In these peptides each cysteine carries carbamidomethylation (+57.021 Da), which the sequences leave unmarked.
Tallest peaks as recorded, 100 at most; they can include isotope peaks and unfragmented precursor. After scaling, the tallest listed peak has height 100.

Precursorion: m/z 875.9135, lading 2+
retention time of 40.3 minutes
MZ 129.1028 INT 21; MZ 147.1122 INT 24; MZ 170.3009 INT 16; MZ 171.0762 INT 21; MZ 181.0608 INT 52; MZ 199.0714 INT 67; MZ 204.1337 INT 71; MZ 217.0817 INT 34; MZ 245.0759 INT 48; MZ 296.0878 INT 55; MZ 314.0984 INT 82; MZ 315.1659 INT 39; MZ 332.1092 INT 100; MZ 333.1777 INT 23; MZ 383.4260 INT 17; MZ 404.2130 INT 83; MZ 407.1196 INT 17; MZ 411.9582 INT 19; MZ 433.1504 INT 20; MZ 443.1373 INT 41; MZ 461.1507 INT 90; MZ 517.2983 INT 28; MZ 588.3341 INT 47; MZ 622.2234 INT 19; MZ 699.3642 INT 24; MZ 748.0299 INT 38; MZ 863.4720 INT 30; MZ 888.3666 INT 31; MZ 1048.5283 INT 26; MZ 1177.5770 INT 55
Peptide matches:
  [+42.0106]-SSDEIENAFQALAEGK, 85%
  none of these, 15%
Mods: acetylation on the N-terminus
Precursor mass error: +3.8 ppm
Intensity explained: 78%
Bonds covered: 12 of 15
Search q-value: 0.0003
Neutral mass: 1749.812 Da
Marked peaks: b3 (332.1092), b4 (461.1507), y4 (404.2130), b3-H2O (314.0984), y2 (204.1337), b2-H2O (199.0714), y11 (1177.5770), int(DE) (245.0759), y6 (588.3341), b4-H2O (443.1373), y3-H2O (315.1659), b2 (217.0817), b8 (888.3666), y8 (863.4720), y5 (517.2983), y10 (1048.5283), y1 (147.1122), y7-NH3 (699.3642), y3 (333.1777), y1-H2O (129.1028)

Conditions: For digestion, trypsin was used. Instrument and fragmentation method: Q Exactive HF, HCD.